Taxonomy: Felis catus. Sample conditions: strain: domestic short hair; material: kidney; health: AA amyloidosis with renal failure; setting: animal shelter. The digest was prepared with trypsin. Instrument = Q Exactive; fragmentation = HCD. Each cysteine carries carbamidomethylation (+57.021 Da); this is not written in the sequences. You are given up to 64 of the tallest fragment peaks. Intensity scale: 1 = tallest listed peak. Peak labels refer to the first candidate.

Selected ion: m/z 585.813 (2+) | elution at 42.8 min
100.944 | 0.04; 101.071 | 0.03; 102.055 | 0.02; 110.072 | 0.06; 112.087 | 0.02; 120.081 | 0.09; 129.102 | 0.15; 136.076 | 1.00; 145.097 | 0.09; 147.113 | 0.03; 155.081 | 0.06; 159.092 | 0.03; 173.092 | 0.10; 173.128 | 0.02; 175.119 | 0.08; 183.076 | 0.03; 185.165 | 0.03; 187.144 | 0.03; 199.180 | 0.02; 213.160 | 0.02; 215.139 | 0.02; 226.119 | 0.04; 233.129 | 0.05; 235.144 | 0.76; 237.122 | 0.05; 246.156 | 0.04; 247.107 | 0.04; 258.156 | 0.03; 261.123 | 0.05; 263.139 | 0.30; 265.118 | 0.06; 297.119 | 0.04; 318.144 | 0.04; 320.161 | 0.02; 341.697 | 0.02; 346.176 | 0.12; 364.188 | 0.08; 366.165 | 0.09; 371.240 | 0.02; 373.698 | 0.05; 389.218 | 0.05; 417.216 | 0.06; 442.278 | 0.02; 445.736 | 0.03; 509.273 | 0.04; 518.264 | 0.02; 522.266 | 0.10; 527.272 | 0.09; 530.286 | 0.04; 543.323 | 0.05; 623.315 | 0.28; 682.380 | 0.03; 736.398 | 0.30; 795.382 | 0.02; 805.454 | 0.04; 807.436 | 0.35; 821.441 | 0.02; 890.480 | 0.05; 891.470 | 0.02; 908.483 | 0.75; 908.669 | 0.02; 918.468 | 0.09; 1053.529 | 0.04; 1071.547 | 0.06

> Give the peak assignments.
y3 +PYS = 366.165; y4 +R = 522.266; y5 +T = 623.315; y6 +L = 736.398; y7 +A = 807.436; y8 +T = 908.483; y9 +Y = 1071.547; b2 +VY = 263.139; b3 +T = 364.188; b7 = 805.454; y8-H2O = 890.480; y8-H2O++ = 445.736; y9-H2O = 1053.529; y9-H2O++ = 527.272; b3-H2O = 346.176; b4-H2O = 417.216; a2 = 235.144; int TA-CO = 145.097; int TA-H2O = 155.081; int TA = 173.092; int LT-CO = 187.144; int LT = 215.139; int PY-CO = 233.129; int YT-CO = 237.122; int YT-H2O = 247.107; int TR = 258.156; int PY = 261.123; int YT = 265.118; int LTR = 371.240; int ALTR = 442.278; immonium R-NH3 = 112.087; immonium Y = 136.076

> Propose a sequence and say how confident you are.
VYTALTRPYS
Est. probability: 99%
Alternatives: n/a